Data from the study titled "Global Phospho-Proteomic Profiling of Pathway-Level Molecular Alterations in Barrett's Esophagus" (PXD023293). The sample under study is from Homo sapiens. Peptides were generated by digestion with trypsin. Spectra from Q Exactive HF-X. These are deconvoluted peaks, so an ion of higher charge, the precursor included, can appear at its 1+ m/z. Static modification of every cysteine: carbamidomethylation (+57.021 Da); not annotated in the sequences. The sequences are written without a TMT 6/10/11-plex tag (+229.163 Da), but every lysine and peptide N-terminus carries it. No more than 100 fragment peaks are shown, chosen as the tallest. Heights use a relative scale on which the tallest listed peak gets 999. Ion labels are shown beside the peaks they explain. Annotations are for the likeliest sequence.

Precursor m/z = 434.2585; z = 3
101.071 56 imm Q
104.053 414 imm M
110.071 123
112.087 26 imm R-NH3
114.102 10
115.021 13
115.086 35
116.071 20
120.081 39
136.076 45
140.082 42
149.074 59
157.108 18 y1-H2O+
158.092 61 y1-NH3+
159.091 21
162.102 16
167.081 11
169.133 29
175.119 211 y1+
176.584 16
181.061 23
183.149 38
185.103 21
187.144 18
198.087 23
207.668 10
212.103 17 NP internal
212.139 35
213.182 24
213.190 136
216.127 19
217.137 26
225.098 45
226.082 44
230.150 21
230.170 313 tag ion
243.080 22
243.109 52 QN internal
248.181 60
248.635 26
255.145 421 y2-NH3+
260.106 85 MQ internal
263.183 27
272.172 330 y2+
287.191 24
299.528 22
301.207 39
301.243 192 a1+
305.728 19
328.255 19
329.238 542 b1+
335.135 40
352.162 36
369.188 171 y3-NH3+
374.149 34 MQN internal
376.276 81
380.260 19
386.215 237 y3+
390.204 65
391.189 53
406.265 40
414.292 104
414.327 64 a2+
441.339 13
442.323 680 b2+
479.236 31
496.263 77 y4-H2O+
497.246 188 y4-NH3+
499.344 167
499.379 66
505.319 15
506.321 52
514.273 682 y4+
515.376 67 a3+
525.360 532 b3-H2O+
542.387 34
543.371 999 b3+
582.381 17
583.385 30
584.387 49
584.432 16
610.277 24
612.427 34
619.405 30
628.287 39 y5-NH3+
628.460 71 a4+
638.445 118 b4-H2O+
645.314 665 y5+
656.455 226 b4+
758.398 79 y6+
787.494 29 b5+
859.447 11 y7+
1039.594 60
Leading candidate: VITIMQNPR, probability 0.99
Modifications: only the fixed ones | Formula: C54[13C]4H102N15[15N]O15S | Precursor mass error: +0.1 ppm | Explained intensity: 77% | Bonds covered: 8 of 8 | Neutral mass: 1299.754 Da